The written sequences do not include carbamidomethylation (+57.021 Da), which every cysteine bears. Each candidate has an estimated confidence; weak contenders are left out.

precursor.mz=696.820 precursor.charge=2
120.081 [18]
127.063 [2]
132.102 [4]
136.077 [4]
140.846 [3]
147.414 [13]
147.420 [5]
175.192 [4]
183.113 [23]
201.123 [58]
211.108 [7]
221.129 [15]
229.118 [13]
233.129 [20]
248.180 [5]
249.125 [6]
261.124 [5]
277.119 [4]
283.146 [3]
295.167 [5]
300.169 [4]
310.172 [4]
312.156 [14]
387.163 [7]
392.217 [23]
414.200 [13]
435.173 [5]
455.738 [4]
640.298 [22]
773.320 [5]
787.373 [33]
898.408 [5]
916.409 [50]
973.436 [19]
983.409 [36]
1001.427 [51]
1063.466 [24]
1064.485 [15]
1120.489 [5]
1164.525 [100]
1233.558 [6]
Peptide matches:
1. EVTFEFPEPYL plus a sodium ion in place of a proton (+21.982 Da), site not determined 0.90
Source protein: Small ribosomal subunit protein eS7 (RpS7, Q962S0)
Neutral mass: 1391.625 Da
Interpreted peaks:
mz,ion
132.102,y1
295.167,y2
392.217,y3
640.298,y5
787.373,y6
916.409,y7
1063.466,y8
1164.525,y9
229.118,b2
1001.427,b8
898.408,y7-H2O
211.108,b2-H2O
312.156,b3-H2O
983.409,b8-H2O
201.123,a2
973.436,a8
221.129,int. TF-CO
233.129,int. PY-CO
249.125,int. TF
261.124,int. PY
277.119,int. FE
120.081,imm(F)
136.077,imm(Y)

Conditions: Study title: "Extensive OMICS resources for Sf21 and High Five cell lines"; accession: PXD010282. Organisms in this study: Spodoptera frugiperda and Trichoplusia ni. The sample: strain: High Five; material: cells; extract: tryptic peptides, high pH reversed-phase prefractionated; method: MaxQuant Andromeda peak list, HCD FTMS. Protease: trypsin. Peaks come from MaxQuant's processed lists, in which most multiply charged fragments are given as 1+.